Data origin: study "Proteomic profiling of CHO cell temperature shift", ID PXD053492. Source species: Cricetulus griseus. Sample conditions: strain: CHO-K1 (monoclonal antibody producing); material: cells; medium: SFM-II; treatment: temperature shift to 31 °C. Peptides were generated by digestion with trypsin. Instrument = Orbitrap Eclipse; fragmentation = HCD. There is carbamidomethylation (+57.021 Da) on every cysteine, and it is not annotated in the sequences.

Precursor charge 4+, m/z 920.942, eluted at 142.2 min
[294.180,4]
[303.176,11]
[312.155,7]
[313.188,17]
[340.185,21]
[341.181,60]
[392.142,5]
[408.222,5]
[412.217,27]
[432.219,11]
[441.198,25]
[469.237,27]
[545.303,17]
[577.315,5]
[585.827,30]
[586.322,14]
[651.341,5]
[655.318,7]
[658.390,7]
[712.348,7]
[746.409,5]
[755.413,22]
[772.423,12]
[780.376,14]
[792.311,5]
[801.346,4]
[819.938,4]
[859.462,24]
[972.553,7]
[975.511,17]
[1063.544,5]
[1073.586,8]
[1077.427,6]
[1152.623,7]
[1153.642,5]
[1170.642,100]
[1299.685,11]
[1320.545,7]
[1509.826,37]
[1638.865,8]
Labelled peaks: {"303.176": "y2 +QR", "432.219": "y3 +E", "545.303": "y4 +I", "658.390": "y5 +I", "772.423": "y6 +N", "859.462": "y7 +S", "972.553": "y8 +L", "1073.586": "y9 +T", "1170.642": "y10 +P", "585.827": "y10^2", "1299.685": "y11 +E", "1509.826": "y13 +PL", "755.413": "y13^2", "1638.865": "y14 +E", "819.938": "y14^2", "975.511": "y17^2 +PDV", "341.181": "b4", "412.217": "b5 +A", "469.237": "b6 +G", "655.318": "b7 +W", "712.348": "b8 +G", "1152.623": "y10-H2O", "577.315": "y10-NH3^2", "746.409": "y13-H2O^2", "313.188": "a4", "312.155": "internal-PDV", "340.185": "internal-EPL", "392.142": "internal-FED", "441.198": "internal-PDVE"}
Top candidate: [+42.0106]-AAGVAGWGVEAEEFEDAPDVEPLEPTLSNIIEQR (confident)
Calculated mass: 3679.7530 Da | Explained intensity: 88% | Measured neutral mass: 3679.739 Da